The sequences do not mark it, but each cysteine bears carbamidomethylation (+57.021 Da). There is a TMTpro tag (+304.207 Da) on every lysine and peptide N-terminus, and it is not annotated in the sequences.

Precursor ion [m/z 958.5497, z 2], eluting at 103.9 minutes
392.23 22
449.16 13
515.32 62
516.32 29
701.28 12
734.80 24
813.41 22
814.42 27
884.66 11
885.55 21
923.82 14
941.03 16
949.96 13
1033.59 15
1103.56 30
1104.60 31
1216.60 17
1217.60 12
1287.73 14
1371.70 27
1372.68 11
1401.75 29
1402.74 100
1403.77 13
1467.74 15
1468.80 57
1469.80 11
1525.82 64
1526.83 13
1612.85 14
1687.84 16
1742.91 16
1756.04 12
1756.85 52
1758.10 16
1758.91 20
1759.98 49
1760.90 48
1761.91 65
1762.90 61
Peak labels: 392.23 is b1, 449.16 is b2, 515.32 is y4, 701.28 is y6, 813.41 is b6, 814.42 is y7, 884.66 is b7, 1103.56 is y10, 1216.60 is y11, 1217.60 is y11 isotope, 1401.75 is b12, 1467.74 is y14
Peptide candidates:
1. SGPPGLAAFLADIQVR	0.99
Chemical formula: C81[13C]7H143N21[15N]2O24
Theoretical neutral mass: 1915.0852 Da
Precursor error: -0.2 ppm
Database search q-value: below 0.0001
Precursor neutral mass: 1915.085 Da

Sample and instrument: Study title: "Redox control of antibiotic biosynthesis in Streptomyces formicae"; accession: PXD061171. The sample was taken from Streptomyces formicae. Conditions of this sample: material: whole-cell biomass; medium: SFM agar; time: 5 days growth. Digestion protease: trypsin. Note that the data were acquired on Orbitrap Eclipse with CID fragmentation. Low-resolution MS/MS; allow 0.5 m/z on fragment masses.